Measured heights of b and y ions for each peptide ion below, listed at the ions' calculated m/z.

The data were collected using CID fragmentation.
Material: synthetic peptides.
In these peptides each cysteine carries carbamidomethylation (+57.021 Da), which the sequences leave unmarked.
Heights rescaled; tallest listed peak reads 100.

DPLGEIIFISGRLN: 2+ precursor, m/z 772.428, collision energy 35
-----
* 246.145 = 5% <y2>
* 326.171 = 4% <b3>
* 383.193 = 4% <b4>
* 402.246 = 9% <y3>
* 459.267 = 38% <y4>
* 460.272 = 7% <y8^2>
* 512.235 = 22% <b5>
* 546.299 = 73% <y5>
* 581.335 = 2% <y10^2>
* 609.846 = 1% <y11^2>
* 625.319 = 40% <b6>
* 649.859 = 100% <b12^2>
* 659.383 = 38% <y6>
* 666.388 = 4% <y12^2>
* 706.401 = 48% <b13^2>
* 714.914 = 6% <y13^2>
* 738.403 = 53% <b7>
* 806.452 = 66% <y7>
* 885.472 = 34% <b8>
* 919.536 = 49% <y8>
* 998.556 = 65% <b9>
* 1032.620 = 18% <y9>
* 1085.588 = 39% <b10>
* 1142.609 = 4% <b11>
* 1161.663 = 4% <y10>
* 1218.684 = 12% <y11>
* 1298.710 = 40% <b12>
* 1411.794 = 10% <b13>
-----

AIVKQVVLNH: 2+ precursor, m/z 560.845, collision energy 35
-----
* 185.128 = 16% <b2>
* 270.120 = 32% <y2>
* 270.679 = 5% <b5^2>
* 284.197 = 13% <b3>
* 383.204 = 45% <y3>
* 412.292 = 13% <b4>
* 419.251 = 42% <y7^2>
* 426.289 = 8% <b8^2>
* 468.785 = 100% <y8^2>
* 482.272 = 50% <y4>
* 483.311 = 16% <b9^2>
* 525.327 = 21% <y9^2>
* 540.350 = 34% <b5>
* 581.341 = 32% <y5>
* 639.419 = 32% <b6>
* 709.399 = 61% <y6>
* 738.487 = 53% <b7>
* 837.494 = 39% <y7>
* 851.571 = 55% <b8>
* 936.562 = 32% <y8>
* 965.614 = 47% <b9>
-----

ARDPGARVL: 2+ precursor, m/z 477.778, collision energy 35
-----
* 228.146 = 5% <b2>
* 343.172 = 86% <b3>
* 362.696 = 12% <b7^2>
* 412.230 = 4% <b8^2>
* 515.330 = 1% <y5>
* 568.284 = 2% <b6>
* 612.383 = 100% <y6>
* 727.410 = 4% <y7>
-----

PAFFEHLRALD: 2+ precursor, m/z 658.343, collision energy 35
-----
* 316.166 = 7% <b3>
* 427.230 = 1% <y7^2>
* 463.234 = 3% <b4>
* 474.267 = 14% <y4>
* 499.764 = 17% <b8^2>
* 500.764 = 3% <y8^2>
* 535.283 = 54% <b9^2>
* 574.298 = 32% <y9^2>
* 587.351 = 13% <y5>
* 592.277 = 100% <b5>
* 609.817 = 13% <y10^2>
* 724.410 = 21% <y6>
* 729.336 = 9% <b6>
* 842.420 = 11% <b7>
* 853.453 = 15% <y7>
* 998.521 = 3% <b8>
* 1000.521 = 16% <y8>
* 1069.558 = 2% <b9>
* 1147.589 = 8% <y9>
* 1218.627 = 1% <y10>
-----

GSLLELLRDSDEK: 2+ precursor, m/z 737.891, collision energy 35
-----
* 258.145 = 21% <b3>
* 276.155 = 19% <y2>
* 371.229 = 2% <b4>
* 391.182 = 3% <y3>
* 478.214 = 19% <y4>
* 488.259 = 1% <y8^2>
* 500.271 = 2% <b5>
* 552.780 = 3% <y9^2>
* 593.241 = 7% <y5>
* 609.322 = 9% <y10^2>
* 613.356 = 3% <b6>
* 665.864 = 6% <y11^2>
* 709.380 = 5% <y12^2>
* 726.440 = 2% <b7>
* 749.342 = 12% <y6>
* 862.427 = 15% <y7>
* 882.541 = 11% <b8>
* 975.511 = 18% <y8>
* 997.568 = 35% <b9>
* 1084.600 = 6% <b10>
* 1104.553 = 17% <y9>
* 1199.627 = 100% <b11>
* 1217.637 = 5% <y10>
* 1328.669 = 21% <b12>
-----

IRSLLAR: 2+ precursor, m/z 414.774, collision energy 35
-----
* 175.119 = 42% <y1>
* 235.658 = 1% <b4^2>
* 236.666 = 3% <y4^2>
* 246.156 = 6% <y2>
* 270.192 = 17% <b2>
* 280.182 = 2% <y5^2>
* 327.719 = 1% <b6^2>
* 357.224 = 12% <b3>
* 358.232 = 22% <y6^2>
* 359.240 = 9% <y3>
* 470.309 = 10% <b4>
* 472.324 = 23% <y4>
* 559.356 = 100% <y5>
* 583.393 = 39% <b5>
* 654.430 = 67% <b6>
-----

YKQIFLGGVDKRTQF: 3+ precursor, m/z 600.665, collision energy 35
-----
* 292.166 = 13% <b2>
* 340.198 = 7% <y5^2>
* 420.224 = 8% <b3>
* 475.756 = 2% <y8^2>
* 504.267 = 6% <y9^2>
* 533.308 = 3% <b4>
* 551.294 = 3% <y4>
* 560.809 = 7% <y10^2>
* 634.343 = 14% <y11^2>
* 679.389 = 7% <y5>
* 680.377 = 3% <b5>
* 690.885 = 33% <y12^2>
* 703.401 = 1% <b12^2>
* 754.915 = 100% <y13^2>
* 793.461 = 2% <b6>
* 794.416 = 5% <y6>
* 817.954 = 2% <b14^2>
* 818.962 = 4% <y14^2>
* 950.505 = 1% <y8>
* 1007.527 = 4% <y9>
* 1121.599 = 3% <b10>
-----

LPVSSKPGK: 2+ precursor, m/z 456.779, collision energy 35
-----
* 211.144 = 10% <b2>
* 301.187 = 5% <y3>
* 310.213 = 6% <b3>
* 351.711 = 9% <y7^2>
* 397.245 = 2% <b4>
* 400.237 = 100% <y8^2>
* 429.282 = 2% <y4>
* 516.314 = 6% <y5>
* 603.346 = 28% <y6>
* 612.372 = 4% <b6>
* 702.414 = 28% <y7>
* 799.467 = 4% <y8>
-----

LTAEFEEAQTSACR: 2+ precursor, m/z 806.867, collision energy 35
-----
* 286.176 = 2% <b3>
* 335.150 = 20% <y2>
* 397.185 = 5% <y7^2>
* 406.187 = 41% <y3>
* 415.219 = 12% <b4>
* 461.706 = 3% <y8^2>
* 493.219 = 72% <y4>
* 526.227 = 5% <y9^2>
* 562.287 = 30% <b5>
* 594.266 = 100% <y5>
* 599.761 = 7% <y10^2>
* 664.283 = 6% <y11^2>
* 691.330 = 32% <b6>
* 699.801 = 20% <y12^2>
* 722.325 = 67% <y6>
* 750.325 = 7% <y13^2>
* 793.362 = 59% <y7>
* 820.372 = 12% <b7>
* 891.409 = 27% <b8>
* 922.405 = 69% <y8>
* 1019.468 = 41% <b9>
* 1051.447 = 67% <y9>
* 1120.516 = 28% <b10>
* 1198.516 = 48% <y10>
* 1207.548 = 15% <b11>
* 1278.585 = 7% <b12>
* 1327.558 = 9% <y11>
* 1398.595 = 8% <y12>
* 1438.615 = 8% <b13>
-----

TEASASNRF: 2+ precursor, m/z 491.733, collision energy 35
-----
* 166.086 = 2% <y1>
* 231.098 = 55% <b2>
* 302.135 = 20% <b3>
* 322.187 = 1% <y2>
* 376.688 = 4% <y7^2>
* 389.167 = 9% <b4>
* 409.194 = 16% <b8^2>
* 436.230 = 7% <y3>
* 441.209 = 2% <y8^2>
* 460.204 = 12% <b5>
* 523.262 = 38% <y4>
* 547.236 = 2% <b6>
* 594.299 = 24% <y5>
* 681.331 = 35% <y6>
* 752.369 = 100% <y7>
* 817.380 = 4% <b8>
-----

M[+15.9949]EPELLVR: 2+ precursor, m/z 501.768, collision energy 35
-----
* 175.119 = 3% <y1>
* 274.187 = 4% <y2>
* 277.085 = 23% <b2>
* 363.729 = 12% <y6^2>
* 387.271 = 6% <y3>
* 616.265 = 2% <b5>
* 629.398 = 2% <y5>
* 726.451 = 100% <y6>
* 729.349 = 3% <b6>
* 828.417 = 3% <b7>
* 855.493 = 1% <y7>
-----